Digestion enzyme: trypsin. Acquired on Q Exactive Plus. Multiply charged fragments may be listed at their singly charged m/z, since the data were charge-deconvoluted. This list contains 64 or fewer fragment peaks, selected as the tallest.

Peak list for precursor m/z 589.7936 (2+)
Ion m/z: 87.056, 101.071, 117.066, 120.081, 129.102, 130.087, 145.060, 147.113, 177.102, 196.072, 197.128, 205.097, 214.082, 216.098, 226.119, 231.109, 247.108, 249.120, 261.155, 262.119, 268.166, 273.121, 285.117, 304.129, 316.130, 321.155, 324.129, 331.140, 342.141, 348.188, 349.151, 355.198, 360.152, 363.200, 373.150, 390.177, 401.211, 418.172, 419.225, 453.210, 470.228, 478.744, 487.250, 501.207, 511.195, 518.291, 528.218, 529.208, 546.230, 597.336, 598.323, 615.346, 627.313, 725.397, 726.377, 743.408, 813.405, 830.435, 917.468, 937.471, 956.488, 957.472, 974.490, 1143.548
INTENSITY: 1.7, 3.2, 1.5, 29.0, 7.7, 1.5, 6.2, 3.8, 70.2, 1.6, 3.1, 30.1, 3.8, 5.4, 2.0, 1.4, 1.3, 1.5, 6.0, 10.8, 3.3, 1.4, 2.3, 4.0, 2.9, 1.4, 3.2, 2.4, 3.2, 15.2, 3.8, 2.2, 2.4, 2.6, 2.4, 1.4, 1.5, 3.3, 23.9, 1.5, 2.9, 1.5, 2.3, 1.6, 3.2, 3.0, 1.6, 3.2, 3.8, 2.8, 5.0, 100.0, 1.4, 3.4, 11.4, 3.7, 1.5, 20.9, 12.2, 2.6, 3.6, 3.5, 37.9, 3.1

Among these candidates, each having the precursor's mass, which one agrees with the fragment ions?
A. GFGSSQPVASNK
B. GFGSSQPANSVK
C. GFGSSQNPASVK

Answer: A

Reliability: 99%
Ions assigned:
87.056 → imm(N)
101.071 → imm(Q)
117.066 → int(GS-CO)
120.081 → imm(F)
129.102 → y1-H2O
130.087 → y1-NH3
145.060 → int(GS)
147.113 → y1
177.102 → a2
197.128 → int(PV)
205.097 → b2
216.098 → int(SQ)
226.119 → int(QP)
261.155 → y2
262.119 → b3
268.166 → int(PVA)
273.121 → int(ASN)
321.155 → a4
331.140 → b4-H2O
348.188 → y3
349.151 → b4
355.198 → int(PVAS)
360.152 → int(GSSQ)
363.200 → y7-H2O²⁺
401.211 → y4-H2O
418.172 → b5-H2O
419.225 → y4
478.744 → y10-H2O²⁺
518.291 → y5
546.230 → b6-H2O
597.336 → y6-H2O
598.323 → y6-NH3
615.346 → y6
725.397 → y7-H2O
726.377 → y7-NH3
743.408 → y7
813.405 → y8-NH3
830.435 → y8
917.468 → y9
956.488 → y10-H2O
974.490 → y10